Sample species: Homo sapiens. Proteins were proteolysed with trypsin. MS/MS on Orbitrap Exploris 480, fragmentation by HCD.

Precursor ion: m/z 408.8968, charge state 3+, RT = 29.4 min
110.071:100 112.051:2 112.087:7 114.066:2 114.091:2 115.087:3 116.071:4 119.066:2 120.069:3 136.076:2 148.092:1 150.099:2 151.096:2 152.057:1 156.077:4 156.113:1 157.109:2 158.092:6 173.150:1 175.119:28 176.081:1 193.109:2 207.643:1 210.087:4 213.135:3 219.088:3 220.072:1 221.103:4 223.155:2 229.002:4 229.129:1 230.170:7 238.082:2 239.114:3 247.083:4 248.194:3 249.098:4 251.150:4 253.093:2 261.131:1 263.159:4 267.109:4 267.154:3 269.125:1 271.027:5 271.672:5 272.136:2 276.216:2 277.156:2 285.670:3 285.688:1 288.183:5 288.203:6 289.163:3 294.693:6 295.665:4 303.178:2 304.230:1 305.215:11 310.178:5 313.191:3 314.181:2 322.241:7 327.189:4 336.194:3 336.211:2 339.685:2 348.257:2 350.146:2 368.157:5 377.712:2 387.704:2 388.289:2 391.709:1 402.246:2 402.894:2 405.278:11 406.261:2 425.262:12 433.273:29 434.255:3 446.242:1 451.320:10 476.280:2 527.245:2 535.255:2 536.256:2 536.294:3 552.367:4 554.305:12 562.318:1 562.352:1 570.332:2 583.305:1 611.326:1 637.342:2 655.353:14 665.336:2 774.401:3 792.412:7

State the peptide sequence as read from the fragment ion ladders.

The precursor at m/z 408.8968, charge 3+, has a neutral mass of 1223.669 Da.

y fragments, read from the C-terminus, starting with one water and one proton (19.018):
y1 175.119: +156.101 = R
y2 288.203: +113.084 = L/I
y3 425.262: +137.059 = H
y4 554.305: +129.043 = E
y5 655.353: +101.048 = T
y6 792.412: +137.059 = H
From the end of the y ladder to the whole peptide (MH+): 432.26 = Q with the terminal +304.21

b ions in order from the N-terminus, measured from a proton (1.007):
b1 433.273: +432.266 = Q with the terminal +304.21
b2 570.332: +137.059 = H

Answer: the peptide is [TMTpro]-QHTEHLR, with calculated mass 1223.670 Da. Telling L from I takes more than these masses.

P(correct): 0.99
Labelled peaks:
y1: 175.12
y2: 288.20
y3: 425.26
y3^2: 213.14
y4: 554.31
y5: 655.35
y6: 792.41
b1: 433.27
b2: 570.33
b2^2: 285.67
b3^2: 336.19
y1-18: 157.11
y1-17: 158.09
y4-18: 536.29
y5-18: 637.34
y6-18: 774.40
y6-18^2: 387.70
b2-17^2: 277.16
b3-18^2: 327.19
b4-18^2: 391.71
a1: 405.28
precursor-18^3: 402.89
int HT-18: 221.10
int HL-28: 223.16
int HT: 239.11
int EH-18: 249.10
int HL: 251.15
int EH: 267.11
int HTE-18: 350.15
int HTE: 368.16
immonium H: 110.07
immonium R-17: 112.09
whole tag: 305.22